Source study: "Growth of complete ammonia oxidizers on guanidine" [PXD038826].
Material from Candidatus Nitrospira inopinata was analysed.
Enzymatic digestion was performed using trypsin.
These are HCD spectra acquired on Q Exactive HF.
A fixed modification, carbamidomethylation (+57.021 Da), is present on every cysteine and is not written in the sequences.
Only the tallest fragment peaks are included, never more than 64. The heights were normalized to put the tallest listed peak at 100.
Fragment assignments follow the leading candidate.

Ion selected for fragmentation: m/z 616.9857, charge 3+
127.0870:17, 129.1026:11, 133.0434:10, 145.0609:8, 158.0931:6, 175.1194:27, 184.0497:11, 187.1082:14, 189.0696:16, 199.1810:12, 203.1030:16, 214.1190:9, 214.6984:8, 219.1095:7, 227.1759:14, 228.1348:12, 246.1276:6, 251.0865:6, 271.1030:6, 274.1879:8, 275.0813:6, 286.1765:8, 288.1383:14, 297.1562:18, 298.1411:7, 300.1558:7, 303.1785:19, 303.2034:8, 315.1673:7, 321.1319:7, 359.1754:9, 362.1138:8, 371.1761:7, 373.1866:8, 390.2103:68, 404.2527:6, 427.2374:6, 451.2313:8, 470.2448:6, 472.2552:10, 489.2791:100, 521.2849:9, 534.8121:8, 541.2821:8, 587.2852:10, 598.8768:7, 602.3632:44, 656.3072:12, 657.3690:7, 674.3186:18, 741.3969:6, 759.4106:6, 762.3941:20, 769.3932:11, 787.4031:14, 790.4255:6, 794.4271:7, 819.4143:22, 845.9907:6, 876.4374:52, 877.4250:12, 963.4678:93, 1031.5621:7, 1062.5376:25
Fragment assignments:
  175.1194 y1 +R
  303.1785 y3 +GA
  390.2103 y4 +S
  489.2791 y5 +V
  602.3632 y6 +I
  762.3941 y7 +C
  819.4143 y8 +G
  876.4374 y9 +G
  963.4678 y10 +S
  1062.5376 y11 +V
  189.0696 b2 +MG
  288.1383 b3 +V
  359.1754 b4 +A
  472.2552 b5 +L
  587.2852 b6 +D
  674.3186 b7 +S
  787.4031 b8 +I
  158.0931 y1-NH3
  373.1866 y4-NH3
  656.3072 b7-H2O
  769.3932 b8-H2O
  759.4106 a8
  145.0609 int. SG
  187.1082 int. VS
  228.1348 int. GVA
  275.0813 int. GGC
  300.1558 int. ALD
  315.1673 int. VSGA
  362.1138 int. SGGC
  133.0434 imm. C(cam)
Peptide call: MGVALDSIVSGGCIVSGAR [firm, 99%]
Chemical formula: C76H133N23O26S2
Error: +6.4 ppm
Intensity explained: 70%
Cleavages seen: 16 of 18
Protein match: Glucose-1-phosphate adenylyltransferase (glgC, A0A0S4KXV4)
Observed mass: 1847.935 Da